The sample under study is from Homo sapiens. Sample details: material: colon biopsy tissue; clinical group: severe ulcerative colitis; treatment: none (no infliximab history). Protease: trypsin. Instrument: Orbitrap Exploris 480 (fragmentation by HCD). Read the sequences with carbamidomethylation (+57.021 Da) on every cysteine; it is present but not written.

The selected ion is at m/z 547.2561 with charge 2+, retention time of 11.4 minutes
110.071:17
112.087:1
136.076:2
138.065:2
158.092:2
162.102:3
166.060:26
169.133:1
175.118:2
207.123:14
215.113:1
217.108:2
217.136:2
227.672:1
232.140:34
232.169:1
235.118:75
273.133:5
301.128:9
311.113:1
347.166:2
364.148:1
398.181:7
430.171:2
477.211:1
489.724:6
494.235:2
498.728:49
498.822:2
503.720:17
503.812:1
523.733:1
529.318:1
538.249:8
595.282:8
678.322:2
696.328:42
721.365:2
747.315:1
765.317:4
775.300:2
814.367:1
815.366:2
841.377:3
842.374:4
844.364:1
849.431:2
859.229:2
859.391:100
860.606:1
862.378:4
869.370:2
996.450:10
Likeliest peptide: PHYTTFDGR, confident, 99%
Mods: none
Molecular formula: C49H68N14O15
Calculated mass: 1092.4989 Da
Error: -1.1 ppm
Intensity explained: 83%
Protein: IgGFc-binding protein (FCGBP, Q9Y6R7)
Protein's organism: Homo sapiens
Specificity: one end was not made by the enzyme
Order taken from the database: none
Fragment assignments: 175.118 = y1, 232.140 = y2, 347.166 = y3, 494.235 = y4, 595.282 = y5, 696.328 = y6, 859.391 = y7, 996.450 = y8, 498.728 = y8++, 235.118 = b2, 398.181 = b3, 862.378 = b7, 158.092 = y1-NH3, 215.113 = y2-NH3, 477.211 = y4-NH3, 678.322 = y6-H2O, 841.377 = y7-H2O, 489.724 = y8-H2O++, 217.108 = b2-H2O, 844.364 = b7-H2O, 207.123 = a2, 538.249 = precursor-H2O++, 273.133 = internal-HY-CO, 301.128 = internal-HY, 364.148 = internal-TFD, 110.071 = immonium H, 112.087 = immonium R-NH3, 136.076 = immonium Y